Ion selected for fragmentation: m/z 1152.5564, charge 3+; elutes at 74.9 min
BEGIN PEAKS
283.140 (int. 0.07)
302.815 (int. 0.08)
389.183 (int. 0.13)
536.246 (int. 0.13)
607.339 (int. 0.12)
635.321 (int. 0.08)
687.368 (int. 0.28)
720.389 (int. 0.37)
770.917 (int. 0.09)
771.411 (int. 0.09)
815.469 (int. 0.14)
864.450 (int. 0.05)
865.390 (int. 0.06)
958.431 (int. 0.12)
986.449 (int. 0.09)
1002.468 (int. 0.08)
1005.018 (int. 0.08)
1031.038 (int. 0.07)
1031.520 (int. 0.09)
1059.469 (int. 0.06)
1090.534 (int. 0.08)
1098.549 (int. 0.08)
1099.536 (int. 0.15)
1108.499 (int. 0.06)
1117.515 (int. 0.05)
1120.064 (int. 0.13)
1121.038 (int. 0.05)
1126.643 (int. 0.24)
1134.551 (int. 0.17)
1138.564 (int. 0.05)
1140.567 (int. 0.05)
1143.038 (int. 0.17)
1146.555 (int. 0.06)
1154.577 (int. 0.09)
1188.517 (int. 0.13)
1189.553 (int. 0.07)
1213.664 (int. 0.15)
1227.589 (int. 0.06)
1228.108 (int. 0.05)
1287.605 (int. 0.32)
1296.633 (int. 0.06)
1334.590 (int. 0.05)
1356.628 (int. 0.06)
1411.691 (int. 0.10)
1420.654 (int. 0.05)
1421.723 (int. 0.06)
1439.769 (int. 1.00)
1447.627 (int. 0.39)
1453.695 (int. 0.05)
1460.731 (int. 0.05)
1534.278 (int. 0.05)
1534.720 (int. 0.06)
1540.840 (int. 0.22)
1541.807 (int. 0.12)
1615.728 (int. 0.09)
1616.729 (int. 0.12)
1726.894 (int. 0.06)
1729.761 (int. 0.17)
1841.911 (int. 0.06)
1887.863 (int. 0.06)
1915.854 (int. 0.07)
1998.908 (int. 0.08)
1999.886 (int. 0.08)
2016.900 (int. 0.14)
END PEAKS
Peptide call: [Acetyl]-AFQFVETHGEVC[Carbamidomethyl]PANWTPESPTIKPSPTASK
Confidence: low
Other candidates: n/a
Observed mass: 3454.647 Da
Annotated peaks:
687.368  y7
815.469  y8
1126.643  y11
1213.664  y12
607.339  y12^2
1439.769  y14
720.389  y14^2
1540.840  y15
770.917  y15^2
1726.894  y16
1005.018  y19^2
1134.551  y21^2
1227.589  y23^2
1460.731  y27^2
389.183  b3
536.246  b4
635.321  b5
1002.468  b8
1059.469  b9
1188.517  b10
1287.605  b11
1447.627  b12
1615.728  b14
1729.761  b15
865.390  b15^2
1915.854  b16
958.431  b16^2
2016.900  b17
1998.908  b17-H2O
1999.886  b17-NH3
1146.555  p-H2O^3
283.140  internal PAN
1616.729  b14+i

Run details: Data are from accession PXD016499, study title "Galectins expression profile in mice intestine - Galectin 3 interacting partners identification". The material is from Mus musculus. The sample: strain: C57BL/6; material: jejunum enterocytes. Digestion enzyme: trypsin. The technique used to fragment the peptides was HCD.